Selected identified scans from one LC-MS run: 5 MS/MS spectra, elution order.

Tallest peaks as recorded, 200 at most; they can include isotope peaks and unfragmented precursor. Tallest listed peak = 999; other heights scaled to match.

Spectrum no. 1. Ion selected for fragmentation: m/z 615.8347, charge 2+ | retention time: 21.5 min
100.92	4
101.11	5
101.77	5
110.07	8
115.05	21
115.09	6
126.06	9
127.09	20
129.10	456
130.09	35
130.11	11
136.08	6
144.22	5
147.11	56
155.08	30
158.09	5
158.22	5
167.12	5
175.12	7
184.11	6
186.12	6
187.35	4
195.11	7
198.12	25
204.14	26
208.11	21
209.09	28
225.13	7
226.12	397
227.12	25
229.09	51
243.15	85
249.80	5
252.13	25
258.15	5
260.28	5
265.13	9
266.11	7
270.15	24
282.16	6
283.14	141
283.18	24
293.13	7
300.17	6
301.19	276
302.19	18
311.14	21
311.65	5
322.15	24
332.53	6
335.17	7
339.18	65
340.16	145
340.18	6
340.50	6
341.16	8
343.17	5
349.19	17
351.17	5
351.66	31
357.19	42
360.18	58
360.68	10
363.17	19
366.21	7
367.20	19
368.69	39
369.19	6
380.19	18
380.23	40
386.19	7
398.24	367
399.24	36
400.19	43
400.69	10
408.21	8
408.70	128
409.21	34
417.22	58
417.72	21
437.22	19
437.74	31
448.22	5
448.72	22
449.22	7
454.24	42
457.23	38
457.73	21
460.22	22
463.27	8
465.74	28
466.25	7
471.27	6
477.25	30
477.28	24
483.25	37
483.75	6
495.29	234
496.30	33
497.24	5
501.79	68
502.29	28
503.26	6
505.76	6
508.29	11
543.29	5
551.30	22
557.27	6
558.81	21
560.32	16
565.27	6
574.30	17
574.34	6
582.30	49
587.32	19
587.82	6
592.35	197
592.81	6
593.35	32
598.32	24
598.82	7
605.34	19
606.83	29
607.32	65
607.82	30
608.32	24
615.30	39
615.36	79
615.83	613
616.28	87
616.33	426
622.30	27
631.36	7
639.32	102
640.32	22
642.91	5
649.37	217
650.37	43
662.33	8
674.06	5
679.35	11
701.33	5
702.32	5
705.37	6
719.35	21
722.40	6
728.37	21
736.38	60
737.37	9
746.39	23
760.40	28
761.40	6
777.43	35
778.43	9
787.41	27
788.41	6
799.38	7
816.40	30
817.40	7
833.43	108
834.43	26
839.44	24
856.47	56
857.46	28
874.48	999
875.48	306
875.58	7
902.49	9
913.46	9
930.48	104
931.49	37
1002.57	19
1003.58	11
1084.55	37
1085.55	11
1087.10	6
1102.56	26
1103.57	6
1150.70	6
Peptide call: GGNKPQGPPPPGK
Reliability: very strong
Lower-ranked matches: -
Formula: C54H87N17O16 | Residues whose order the peaks leave open: none
Marked peaks:
147.11 → y1
204.14 → y2
301.19 → y3
398.24 → y4
495.29 → y5
592.35 → y6
649.37 → y7
777.43 → y8
874.48 → y9
437.74 → y9++
1002.57 → y10
501.79 → y10++
558.81 → y11++
587.32 → y12++
115.05 → b2
229.09 → b3
357.19 → b4
454.24 → b5
582.30 → b6
639.32 → b7
736.38 → b8
368.69 → b8++
833.43 → b9
417.22 → b9++
930.48 → b10
465.74 → b10++
1084.55 → b12
129.10 → y1-H2O
130.09 → y1-NH3
186.12 → y2-H2O
283.18 → y3-H2O
380.23 → y4-H2O
760.40 → y8-NH3
339.18 → b4-H2O
340.16 → b4-NH3
437.22 → b5-NH3
565.27 → b6-NH3
283.14 → b6-NH3++
622.30 → b7-NH3
311.65 → b7-NH3++
719.35 → b8-NH3
360.18 → b8-NH3++
816.40 → b9-NH3
408.21 → b9-H2O++
408.70 → b9-NH3++
913.46 → b10-NH3
457.23 → b10-NH3++
505.76 → b11-NH3++
902.49 → a10
606.83 → prec-H2O++
607.32 → prec-NH3++
615.83 → prec++
127.09 → int. GP-CO
155.08 → int. GP
167.12 → int. PP-CO
195.11 → int. PP
198.12 → int. PQ-CO
226.12 → int. PQ
243.15 → int. NK
252.13 → int. GPP
300.17 → int. GNK
349.19 → int. GPPP
380.19 → int. PQGP
477.25 → int. PQGPP
574.30 → int. PQGPPP
101.11 → immonium K
130.11 → y1-H2O M+1
227.12 → int. PQ M+1
302.19 → y3 M+1
340.18 → b4-H2O M+1
341.16 → b4-NH3 M+1
360.68 → b8-NH3++ M+1
369.19 → b8++ M+1
399.24 → y4 M+1
409.21 → b9-NH3++ M+1
417.72 → b9++ M+1
457.73 → b10-NH3++ M+1
466.25 → b10++ M+1
496.30 → y5 M+1
502.29 → y10++ M+1
587.82 → y12++ M+1
593.35 → y6 M+1
607.82 → prec-NH3++ M+1
616.33 → prec++ M+1
640.32 → b7 M+1
650.37 → y7 M+1
737.37 → b8 M+1
761.40 → y8-NH3 M+1
778.43 → y8 M+1
817.40 → b9-NH3 M+1
834.43 → b9 M+1
875.48 → y9 M+1
931.49 → b10 M+1
1003.58 → y10 M+1
1085.55 → b12 M+1

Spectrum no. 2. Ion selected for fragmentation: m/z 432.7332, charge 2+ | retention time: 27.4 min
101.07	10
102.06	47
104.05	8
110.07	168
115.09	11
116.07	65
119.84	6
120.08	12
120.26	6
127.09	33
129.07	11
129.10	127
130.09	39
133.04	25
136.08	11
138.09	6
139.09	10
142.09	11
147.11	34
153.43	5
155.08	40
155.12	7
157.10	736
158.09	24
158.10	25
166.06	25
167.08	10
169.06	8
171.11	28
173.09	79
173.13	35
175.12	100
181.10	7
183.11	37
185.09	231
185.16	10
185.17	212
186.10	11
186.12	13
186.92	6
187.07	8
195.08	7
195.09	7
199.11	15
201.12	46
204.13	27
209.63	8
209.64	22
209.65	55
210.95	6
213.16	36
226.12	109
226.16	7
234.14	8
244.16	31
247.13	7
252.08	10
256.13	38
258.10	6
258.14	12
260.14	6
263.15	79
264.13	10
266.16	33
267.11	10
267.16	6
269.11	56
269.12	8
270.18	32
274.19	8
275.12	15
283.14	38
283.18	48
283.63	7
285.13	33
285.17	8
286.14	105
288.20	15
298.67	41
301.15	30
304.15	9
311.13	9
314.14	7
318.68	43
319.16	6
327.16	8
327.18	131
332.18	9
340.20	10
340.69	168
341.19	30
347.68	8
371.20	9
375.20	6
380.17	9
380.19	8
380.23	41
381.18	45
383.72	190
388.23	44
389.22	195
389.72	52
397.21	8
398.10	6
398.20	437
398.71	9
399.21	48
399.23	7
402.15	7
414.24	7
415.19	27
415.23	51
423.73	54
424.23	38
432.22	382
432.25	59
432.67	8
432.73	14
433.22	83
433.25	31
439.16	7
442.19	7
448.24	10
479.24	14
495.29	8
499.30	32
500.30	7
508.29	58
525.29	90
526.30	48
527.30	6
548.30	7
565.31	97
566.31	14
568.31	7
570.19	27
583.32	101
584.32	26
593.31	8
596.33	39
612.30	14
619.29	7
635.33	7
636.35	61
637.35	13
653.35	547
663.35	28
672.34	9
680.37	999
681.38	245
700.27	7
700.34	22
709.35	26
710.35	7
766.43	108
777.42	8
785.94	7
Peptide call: SPPGKPQGP
Reliability: very strong
Lower-ranked matches: -
Formula: C38H61N11O12 | Residues whose order the peaks leave open: none
Marked peaks:
116.07 → y1
173.09 → y2
301.15 → y3
398.20 → y4
526.30 → y5
583.32 → y6
680.37 → y7
340.69 → y7++
777.42 → y8
389.22 → y8++
185.09 → b2
375.20 → b8++
155.08 → y2-H2O
283.14 → y3-H2O
380.19 → y4-H2O
381.18 → y4-NH3
663.35 → y7-NH3
332.18 → y7-NH3++
167.08 → b2-H2O
264.13 → b3-H2O
157.10 → a2
423.73 → prec-H2O++
432.73 → prec++
186.12 → int. GK
226.12 → int. PQ
226.16 → int. KP
283.18 → int. PGK
380.23 → int. PPGK
508.29 → int. PGKPQ
565.31 → int. PGKPQG
101.07 → immonium Q
158.10 → a2 M+1
186.10 → b2 M+1
341.19 → y7++ M+1
389.72 → y8++ M+1
399.21 → y4 M+1
424.23 → prec-H2O++ M+1
527.30 → y5 M+1
584.32 → y6 M+1
681.38 → y7 M+1

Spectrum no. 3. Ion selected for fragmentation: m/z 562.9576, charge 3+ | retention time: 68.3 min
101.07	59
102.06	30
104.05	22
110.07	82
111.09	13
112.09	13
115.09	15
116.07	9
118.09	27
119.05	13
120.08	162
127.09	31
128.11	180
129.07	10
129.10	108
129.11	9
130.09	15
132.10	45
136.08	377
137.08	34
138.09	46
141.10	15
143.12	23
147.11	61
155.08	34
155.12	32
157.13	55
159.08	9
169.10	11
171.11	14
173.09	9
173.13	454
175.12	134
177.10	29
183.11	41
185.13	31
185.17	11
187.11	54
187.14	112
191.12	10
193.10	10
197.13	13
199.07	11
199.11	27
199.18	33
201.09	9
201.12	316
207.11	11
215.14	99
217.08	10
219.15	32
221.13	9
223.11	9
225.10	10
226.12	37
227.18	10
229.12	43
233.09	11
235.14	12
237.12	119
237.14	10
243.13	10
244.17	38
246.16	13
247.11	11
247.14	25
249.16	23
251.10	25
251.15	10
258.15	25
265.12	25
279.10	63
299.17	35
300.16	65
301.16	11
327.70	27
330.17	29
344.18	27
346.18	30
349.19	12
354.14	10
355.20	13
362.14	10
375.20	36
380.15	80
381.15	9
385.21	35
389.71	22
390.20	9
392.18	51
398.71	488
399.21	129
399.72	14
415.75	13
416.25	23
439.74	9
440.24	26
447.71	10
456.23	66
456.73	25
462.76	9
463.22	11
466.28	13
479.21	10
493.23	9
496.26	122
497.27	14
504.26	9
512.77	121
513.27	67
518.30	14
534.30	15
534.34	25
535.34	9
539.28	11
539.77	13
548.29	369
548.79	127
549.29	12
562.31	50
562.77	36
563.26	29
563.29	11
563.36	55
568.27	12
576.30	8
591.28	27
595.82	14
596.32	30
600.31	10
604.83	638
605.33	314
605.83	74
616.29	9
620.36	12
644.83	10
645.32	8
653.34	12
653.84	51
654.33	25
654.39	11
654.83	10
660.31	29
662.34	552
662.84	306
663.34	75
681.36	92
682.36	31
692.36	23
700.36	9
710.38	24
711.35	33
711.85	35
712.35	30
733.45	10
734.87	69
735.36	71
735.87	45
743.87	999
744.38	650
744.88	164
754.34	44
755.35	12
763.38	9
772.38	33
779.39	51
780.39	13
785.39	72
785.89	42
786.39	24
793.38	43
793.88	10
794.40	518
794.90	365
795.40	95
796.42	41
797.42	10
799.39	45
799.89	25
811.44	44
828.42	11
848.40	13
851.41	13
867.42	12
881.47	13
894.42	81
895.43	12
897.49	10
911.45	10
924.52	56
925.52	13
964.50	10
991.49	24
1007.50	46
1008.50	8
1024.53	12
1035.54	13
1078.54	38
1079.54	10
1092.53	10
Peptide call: VTYDLALDSGRPHSR
Reliability: very strong
Lower-ranked matches: -
Formula: C72H115N23O24 | From protein: Integrin alpha-M (ITGAM, P11215) | Species: Homo sapiens | Residues whose order the peaks leave open: G10-R11, H13-S14
Marked peaks:
175.12 → y1
496.26 → y4
355.20 → y6++
796.42 → y7
398.71 → y7++
911.45 → y8
456.23 → y8++
1024.53 → y9
512.77 → y9++
548.29 → y10++
604.83 → y11++
662.34 → y12++
743.87 → y13++
794.40 → y14++
201.12 → b2
479.21 → b4
644.83 → b12++
692.36 → y6-NH3
779.39 → y7-NH3
389.71 → y7-H2O++
390.20 → y7-NH3++
894.42 → y8-NH3
447.71 → y8-NH3++
1007.50 → y9-NH3
504.26 → y9-NH3++
1078.54 → y10-NH3
539.28 → y10-H2O++
539.77 → y10-NH3++
595.82 → y11-H2O++
596.32 → y11-NH3++
653.34 → y12-H2O++
653.84 → y12-NH3++
734.87 → y13-H2O++
735.36 → y13-NH3++
785.39 → y14-H2O++
183.11 → b2-H2O
346.18 → b3-H2O
173.13 → a2
157.13 → int. LA-CO
185.13 → int. LA
225.10 → int. HS
229.12 → int. DL
237.12 → int. TY-CO
247.11 → int. TY-H2O
251.10 → int. YD-CO
265.12 → int. TY
279.10 → int. YD
300.16 → int. DLA
301.16 → int. SGR
362.14 → int. TYD-H2O
380.15 → int. TYD
392.18 → int. YDL
463.22 → int. YDLA
493.23 → int. TYDL
110.07 → immonium H
112.09 → immonium R-NH3
136.08 → immonium Y
137.08 → immonium Y M+1
381.15 → int. TYD M+1
399.21 → y7++ M+1
399.72 → y7++ M+2
456.73 → y8++ M+1
497.27 → y4 M+1
513.27 → y9++ M+1
548.79 → y10++ M+1
549.29 → y10++ M+2
605.33 → y11++ M+1
605.83 → y11++ M+2
645.32 → b12++ M+1
654.33 → y12-NH3++ M+1
654.83 → y12-NH3++ M+2
662.84 → y12++ M+1
663.34 → y12++ M+2
735.87 → y13-NH3++ M+1
744.38 → y13++ M+1
744.88 → y13++ M+2
780.39 → y7-NH3 M+1
785.89 → y14-H2O++ M+1
794.90 → y14++ M+1
795.40 → y14++ M+2
797.42 → y7 M+1
895.43 → y8-NH3 M+1
1008.50 → y9-NH3 M+1
1079.54 → y10-NH3 M+1

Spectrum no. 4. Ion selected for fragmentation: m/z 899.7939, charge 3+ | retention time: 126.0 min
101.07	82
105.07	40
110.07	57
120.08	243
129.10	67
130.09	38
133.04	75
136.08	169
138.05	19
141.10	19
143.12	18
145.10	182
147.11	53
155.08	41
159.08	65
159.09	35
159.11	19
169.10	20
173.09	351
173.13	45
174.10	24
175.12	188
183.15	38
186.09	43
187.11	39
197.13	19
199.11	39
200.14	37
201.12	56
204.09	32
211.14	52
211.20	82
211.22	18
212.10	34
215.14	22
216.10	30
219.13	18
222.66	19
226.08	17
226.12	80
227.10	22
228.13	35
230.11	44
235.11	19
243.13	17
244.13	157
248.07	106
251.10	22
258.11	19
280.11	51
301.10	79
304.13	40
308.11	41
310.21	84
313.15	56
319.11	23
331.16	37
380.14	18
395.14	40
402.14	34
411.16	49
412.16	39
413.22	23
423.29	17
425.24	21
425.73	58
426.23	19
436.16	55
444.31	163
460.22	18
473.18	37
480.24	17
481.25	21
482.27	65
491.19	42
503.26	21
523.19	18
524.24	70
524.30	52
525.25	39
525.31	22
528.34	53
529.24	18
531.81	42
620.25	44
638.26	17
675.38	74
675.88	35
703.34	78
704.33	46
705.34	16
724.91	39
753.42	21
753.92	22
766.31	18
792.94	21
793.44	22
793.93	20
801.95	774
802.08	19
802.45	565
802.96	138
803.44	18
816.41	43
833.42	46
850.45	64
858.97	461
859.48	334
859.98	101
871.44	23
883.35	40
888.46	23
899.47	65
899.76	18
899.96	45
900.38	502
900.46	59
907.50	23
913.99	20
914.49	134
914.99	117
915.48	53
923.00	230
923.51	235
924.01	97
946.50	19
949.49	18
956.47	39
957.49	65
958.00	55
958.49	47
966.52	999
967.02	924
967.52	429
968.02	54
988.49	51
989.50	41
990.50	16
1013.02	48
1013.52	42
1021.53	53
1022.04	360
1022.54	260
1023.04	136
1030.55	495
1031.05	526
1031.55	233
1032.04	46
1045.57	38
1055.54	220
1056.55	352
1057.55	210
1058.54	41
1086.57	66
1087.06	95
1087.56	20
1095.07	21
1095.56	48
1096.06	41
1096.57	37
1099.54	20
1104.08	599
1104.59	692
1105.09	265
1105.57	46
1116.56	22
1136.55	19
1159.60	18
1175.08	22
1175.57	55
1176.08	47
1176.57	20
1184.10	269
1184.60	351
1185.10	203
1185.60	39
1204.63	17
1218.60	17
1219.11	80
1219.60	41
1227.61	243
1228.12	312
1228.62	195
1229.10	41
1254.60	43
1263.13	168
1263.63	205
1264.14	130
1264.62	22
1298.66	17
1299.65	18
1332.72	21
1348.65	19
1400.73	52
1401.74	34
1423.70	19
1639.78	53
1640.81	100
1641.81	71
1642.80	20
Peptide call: TAASC[+57.0215]FQSQNPGVSTVVLGAYDLRR
Reliability: strong
Lower-ranked matches: -
Formula: C115H185N35O38S | From protein: Azurocidin (AZU1, P20160) | Species: Homo sapiens | Residues whose order the peaks leave open: T1-A2, G12-V13, S14-V16, A20-D22, L23-R24
Marked peaks:
175.12 → y1
444.31 → y3
222.66 → y3++
793.44 → y6
850.45 → y7
425.73 → y7++
482.27 → y8++
531.81 → y9++
675.38 → y12++
753.42 → y14++
801.95 → y15++
858.97 → y16++
923.00 → y17++
966.52 → y18++
1030.55 → y19++
1104.08 → y20++
1184.10 → y21++
1227.61 → y22++
1263.13 → y23++
173.09 → b2
244.13 → b3
331.16 → b4
491.19 → b5
638.26 → b6
833.42 → y7-NH3
1045.57 → y9-NH3
1332.72 → y12-NH3
792.94 → y15-H2O++
913.99 → y17-H2O++
914.49 → y17-NH3++
958.00 → y18-NH3++
1022.04 → y19-NH3++
1095.56 → y20-NH3++
1175.57 → y21-NH3++
1218.60 → y22-H2O++
1219.11 → y22-NH3++
155.08 → b2-H2O
226.12 → b3-H2O
313.15 → b4-H2O
473.18 → b5-H2O
620.25 → b6-H2O
145.10 → a2
159.08 → int. AS
159.11 → int. VS-CO
169.10 → int. VS-H2O
173.13 → int. TV-CO
187.11 → int. VS
201.12 → int. TV
212.10 → int. NP
216.10 → int. QS
230.11 → int. AAS
235.11 → int. AY
248.07 → int. SC[+57.0215]
280.11 → int. C[+57.0215]F-CO
301.10 → int. ASC[+57.0215]-H2O
308.11 → int. C[+57.0215]F
319.11 → int. ASC[+57.0215]
395.14 → int. SC[+57.0215]F
436.16 → int. C[+57.0215]FQ
523.19 → int. SC[+57.0215]FQ
101.07 → immonium Q
120.08 → immonium F
133.04 → immonium C(cam)
136.08 → immonium Y
174.10 → b2 M+1
675.88 → y12++ M+1
753.92 → y14++ M+1
802.45 → y15++ M+1
802.96 → y15++ M+2
859.48 → y16++ M+1
859.98 → y16++ M+2
914.99 → y17-NH3++ M+1
923.51 → y17++ M+1
924.01 → y17++ M+2
967.02 → y18++ M+1
967.52 → y18++ M+2
1022.54 → y19-NH3++ M+1
1023.04 → y19-NH3++ M+2
1031.05 → y19++ M+1
1031.55 → y19++ M+2
1032.04 → y19++ M+3
1096.06 → y20-NH3++ M+1
1096.57 → y20-NH3++ M+2
1104.59 → y20++ M+1
1105.09 → y20++ M+2
1176.08 → y21-NH3++ M+1
1176.57 → y21-NH3++ M+2
1184.60 → y21++ M+1
1185.10 → y21++ M+2
1185.60 → y21++ M+3
1228.12 → y22++ M+1
1228.62 → y22++ M+2
1263.63 → y23++ M+1
1264.14 → y23++ M+2

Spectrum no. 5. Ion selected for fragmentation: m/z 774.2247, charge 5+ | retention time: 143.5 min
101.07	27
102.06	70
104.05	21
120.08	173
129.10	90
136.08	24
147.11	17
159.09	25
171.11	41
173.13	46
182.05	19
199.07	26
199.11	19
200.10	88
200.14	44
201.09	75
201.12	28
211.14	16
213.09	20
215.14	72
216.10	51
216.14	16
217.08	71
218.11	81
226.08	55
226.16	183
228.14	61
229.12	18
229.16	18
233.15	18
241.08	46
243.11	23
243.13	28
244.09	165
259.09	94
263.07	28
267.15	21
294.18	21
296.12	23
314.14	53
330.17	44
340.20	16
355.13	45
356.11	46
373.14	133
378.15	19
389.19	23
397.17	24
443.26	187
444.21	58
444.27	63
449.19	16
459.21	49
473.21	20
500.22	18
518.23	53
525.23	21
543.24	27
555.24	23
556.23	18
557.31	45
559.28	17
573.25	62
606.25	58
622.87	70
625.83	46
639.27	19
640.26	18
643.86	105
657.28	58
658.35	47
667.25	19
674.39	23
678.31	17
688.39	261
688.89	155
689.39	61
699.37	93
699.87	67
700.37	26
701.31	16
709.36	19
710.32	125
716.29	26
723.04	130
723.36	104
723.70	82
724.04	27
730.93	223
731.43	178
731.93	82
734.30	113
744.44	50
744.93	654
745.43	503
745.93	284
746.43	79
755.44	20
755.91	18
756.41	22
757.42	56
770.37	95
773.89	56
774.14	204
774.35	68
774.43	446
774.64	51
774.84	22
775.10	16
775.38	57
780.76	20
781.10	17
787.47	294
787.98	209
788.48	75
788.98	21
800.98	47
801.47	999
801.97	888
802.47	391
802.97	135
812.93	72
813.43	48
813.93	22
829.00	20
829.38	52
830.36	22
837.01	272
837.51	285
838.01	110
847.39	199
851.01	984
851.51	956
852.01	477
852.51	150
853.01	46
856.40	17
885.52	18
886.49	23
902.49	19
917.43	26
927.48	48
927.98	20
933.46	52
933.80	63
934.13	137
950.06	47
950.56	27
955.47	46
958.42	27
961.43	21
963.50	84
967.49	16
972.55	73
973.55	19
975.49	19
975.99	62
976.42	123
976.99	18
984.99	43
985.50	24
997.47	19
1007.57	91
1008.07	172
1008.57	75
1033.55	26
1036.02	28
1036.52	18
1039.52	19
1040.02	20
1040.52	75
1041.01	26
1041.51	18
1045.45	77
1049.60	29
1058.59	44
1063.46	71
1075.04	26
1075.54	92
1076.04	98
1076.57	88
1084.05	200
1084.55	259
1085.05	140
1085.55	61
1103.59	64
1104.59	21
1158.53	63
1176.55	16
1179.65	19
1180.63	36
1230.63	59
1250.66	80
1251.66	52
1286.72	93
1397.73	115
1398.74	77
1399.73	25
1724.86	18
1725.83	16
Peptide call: TIVRFNRPFLMIIVPTDTQNIFFMSKVTNPKQA
Reliability: very strong
Lower-ranked matches: -
Formula: C178H284N46O46S2 | From protein: Alpha-1-antichymotrypsin (SERPINA3, P01011) | Species: Homo sapiens | Residues whose order the peaks leave open: T1-I2, V3-L10, P15-T16, T18-Q19, P30-K31, Q32-A33
Marked peaks:
218.11 → y2
443.26 → y4
557.31 → y5
658.35 → y6
757.42 → y7
885.52 → y8
972.55 → y9
1103.59 → y10
1250.66 → y11
625.83 → y11++
1397.73 → y12
699.37 → y12++
755.91 → y13++
812.93 → y14++
927.48 → y16++
984.99 → y17++
1084.05 → y19++
723.04 → y19+++
215.14 → b2
622.87 → b10++
688.39 → b11++
744.93 → b12++
801.47 → b13++
851.01 → b14++
950.06 → b16++
1007.57 → b17++
200.10 → y2-H2O
201.09 → y2-NH3
975.99 → y17-H2O++
1075.04 → y19-H2O++
1075.54 → y19-NH3++
171.11 → int. PT-CO
173.13 → int. VT-CO
199.07 → int. TD-H2O
199.11 → int. PT
200.14 → int. NI-CO
201.12 → int. VT
216.10 → int. TN
216.14 → int. SK
217.08 → int. TD
226.16 → int. PK
228.14 → int. NI
243.11 → int. QN
296.12 → int. PTD-H2O
314.14 → int. PTD
340.20 → int. NPK
543.24 → int. PTDTQ
657.28 → int. PTDTQN
101.07 → immonium Q
104.05 → immonium M
120.08 → immonium F
444.27 → y4 M+1
688.89 → b11++ M+1
689.39 → b11++ M+2
699.87 → y12++ M+1
700.37 → y12++ M+2
723.36 → y19+++ M+1
723.70 → y19+++ M+2
724.04 → y19+++ M+3
745.43 → b12++ M+1
745.93 → b12++ M+2
746.43 → b12++ M+3
756.41 → y13++ M+1
801.97 → b13++ M+1
802.47 → b13++ M+2
802.97 → b13++ M+3
813.43 → y14++ M+1
813.93 → y14++ M+2
851.51 → b14++ M+1
852.01 → b14++ M+2
852.51 → b14++ M+3
927.98 → y16++ M+1
950.56 → b16++ M+1
973.55 → y9 M+1
985.50 → y17++ M+1
1008.07 → b17++ M+1
1008.57 → b17++ M+2
1076.04 → y19-NH3++ M+1
1084.55 → y19++ M+1
1085.05 → y19++ M+2
1085.55 → y19++ M+3
1104.59 → y10 M+1
1251.66 → y11 M+1
1398.74 → y12 M+1
1399.73 → y12 M+2

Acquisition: Taxon: Homo sapiens. Sample details: material: stimulated saliva; extract: LysC and trypsin digest; method: nano-LC C18 reversed phase, Q Exactive HF, top12 DDA HCD. Precursor fragmentation: HCD.